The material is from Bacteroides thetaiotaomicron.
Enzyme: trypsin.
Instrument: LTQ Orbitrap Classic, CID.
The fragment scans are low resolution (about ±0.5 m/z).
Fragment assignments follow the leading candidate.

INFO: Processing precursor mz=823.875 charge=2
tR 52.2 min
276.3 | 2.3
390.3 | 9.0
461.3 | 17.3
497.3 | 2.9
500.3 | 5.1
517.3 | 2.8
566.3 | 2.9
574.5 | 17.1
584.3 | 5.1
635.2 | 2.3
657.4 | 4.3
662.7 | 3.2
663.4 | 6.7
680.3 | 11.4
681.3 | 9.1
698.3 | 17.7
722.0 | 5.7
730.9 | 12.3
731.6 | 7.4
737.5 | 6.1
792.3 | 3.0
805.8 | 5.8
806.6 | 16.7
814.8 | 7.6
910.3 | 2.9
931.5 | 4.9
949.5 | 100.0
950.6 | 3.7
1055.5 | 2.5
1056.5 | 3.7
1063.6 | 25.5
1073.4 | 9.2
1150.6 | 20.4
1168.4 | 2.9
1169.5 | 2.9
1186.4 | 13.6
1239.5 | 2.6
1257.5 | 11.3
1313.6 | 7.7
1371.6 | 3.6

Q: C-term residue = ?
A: The residue is arginine (R).

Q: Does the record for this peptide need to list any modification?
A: No, there is none to report.

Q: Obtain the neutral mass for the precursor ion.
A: From (m/z − 1.00728) × 2 we get 1645.735 Da.

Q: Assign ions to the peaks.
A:
949.5  y8
1063.6  y9
1150.6  y10
698.3  b6
461.3  y4
574.5  y5
1186.4  b10
680.3  b6-H2O
1257.5  b11
1073.4  b9
390.3  y3
1313.6  y11
737.5  y6
722.0  y12²⁺
584.3  b5
931.5  y8-H2O
657.4  y11²⁺
950.6  y8 M+1
1056.5  b9-NH3
1371.6  b12
497.3  b4
1169.5  b10-NH3
566.3  b5-H2O
1168.4  b10-H2O
1239.5  b11-H2O
1055.5  b9-H2O
276.3  y2

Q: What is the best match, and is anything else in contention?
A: GFEYSNPDYLANTR (confidence 99%)